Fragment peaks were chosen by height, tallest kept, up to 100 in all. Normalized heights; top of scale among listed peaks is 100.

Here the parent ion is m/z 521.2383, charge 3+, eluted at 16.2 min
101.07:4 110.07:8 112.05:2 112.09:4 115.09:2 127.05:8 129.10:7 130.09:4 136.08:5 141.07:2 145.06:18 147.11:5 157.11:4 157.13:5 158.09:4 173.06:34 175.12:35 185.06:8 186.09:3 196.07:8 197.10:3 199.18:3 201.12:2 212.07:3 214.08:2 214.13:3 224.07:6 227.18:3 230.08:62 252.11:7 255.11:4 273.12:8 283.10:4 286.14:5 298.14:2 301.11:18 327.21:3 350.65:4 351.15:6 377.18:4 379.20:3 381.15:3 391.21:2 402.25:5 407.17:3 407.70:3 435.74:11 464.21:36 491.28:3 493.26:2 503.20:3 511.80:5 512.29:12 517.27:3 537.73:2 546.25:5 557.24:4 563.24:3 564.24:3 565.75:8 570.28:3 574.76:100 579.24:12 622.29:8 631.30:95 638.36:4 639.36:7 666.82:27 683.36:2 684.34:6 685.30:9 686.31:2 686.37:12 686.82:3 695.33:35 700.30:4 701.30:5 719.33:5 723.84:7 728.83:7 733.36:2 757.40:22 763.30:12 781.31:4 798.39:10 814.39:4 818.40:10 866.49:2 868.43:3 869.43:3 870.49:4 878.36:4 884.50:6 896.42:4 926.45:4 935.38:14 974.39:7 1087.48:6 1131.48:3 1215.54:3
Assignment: DGGALGRGPW[+15.9949]DSSDR, 90%
Modified residues: oxidation on W10
Molecular formula: C63H96N22O25
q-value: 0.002
Source protein: Natriuretic peptides A (NPPA, P01160)
Observed mass: 1560.693 Da
Residues whose order the peaks leave open: S13-D14
Peak identities: Imm-R-NH3 112.09 | a2 145.06 | y1-H2O 157.11 | y1-NH3 158.09 | b2 173.06 | y1 175.12 | int. GGA 186.09 | b3-H2O 212.07 | int. GR 214.13 | b3 230.08 | y2-NH3 273.12 | b4-H2O 283.10 | b4 301.11 | int. LGR 327.21 | y3 377.18 | y4 464.21 | y9-NH3++ 537.73 | y9++ 546.25 | y10-H2O++ 565.75 | y10++ 574.76 | y5 579.24 | y11-H2O++ 622.29 | y11++ 631.30 | y12++ 666.82 | b8 684.34 | y13++ 695.33 | y14++ 723.84 | y6-H2O 763.30 | y6 781.31 | y7 878.36 | y8 935.38 | y10-NH3 1131.48

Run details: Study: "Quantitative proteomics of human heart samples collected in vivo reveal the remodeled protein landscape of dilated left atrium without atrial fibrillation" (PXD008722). This one is from Homo sapiens. Recorded for this sample: material: right atrium biopsy; clinical group: mitral valve regurgitation; fraction: 3. Digestion protease: trypsin. MS2 spectra: HCD, acquired on Q Exactive.